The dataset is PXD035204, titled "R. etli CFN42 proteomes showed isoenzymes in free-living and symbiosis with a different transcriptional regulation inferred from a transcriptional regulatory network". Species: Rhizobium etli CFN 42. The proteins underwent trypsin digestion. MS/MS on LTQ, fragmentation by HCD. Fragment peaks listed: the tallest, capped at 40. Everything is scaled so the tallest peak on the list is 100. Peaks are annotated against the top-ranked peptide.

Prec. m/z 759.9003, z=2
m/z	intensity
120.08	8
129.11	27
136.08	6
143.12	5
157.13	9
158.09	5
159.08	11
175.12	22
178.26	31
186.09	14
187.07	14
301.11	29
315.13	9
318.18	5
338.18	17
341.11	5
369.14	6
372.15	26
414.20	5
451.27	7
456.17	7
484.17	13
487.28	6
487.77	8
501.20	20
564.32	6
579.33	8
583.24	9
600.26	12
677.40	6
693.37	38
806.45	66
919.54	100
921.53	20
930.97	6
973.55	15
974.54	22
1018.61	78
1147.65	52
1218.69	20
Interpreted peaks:
ion	m/z
immonium Y	136.08
y1-17	158.09
a2	159.08
y1	175.12
int(AN)	186.09
b2	187.07
b3	301.11
int(NAE)	315.13
y2	338.18
b4	372.15
int(NAEV)	414.20
y3	451.27
b5-17	484.17
b5	501.20
y4	579.33
b6-17	583.24
b6	600.26
y5	693.37
y6	806.45
y7	919.54
y8	1018.61
y9	1147.65
y10	1218.69
Top hit: DANAEVILNQLYR - confident, 99%
PTMs: none
Molecular formula: C66H107N19O22
Error: +1.5 ppm
Explained intensity: 75%
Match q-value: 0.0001
Precursor neutral mass: 1517.786 Da
Order not shown by the fragments: D1-A2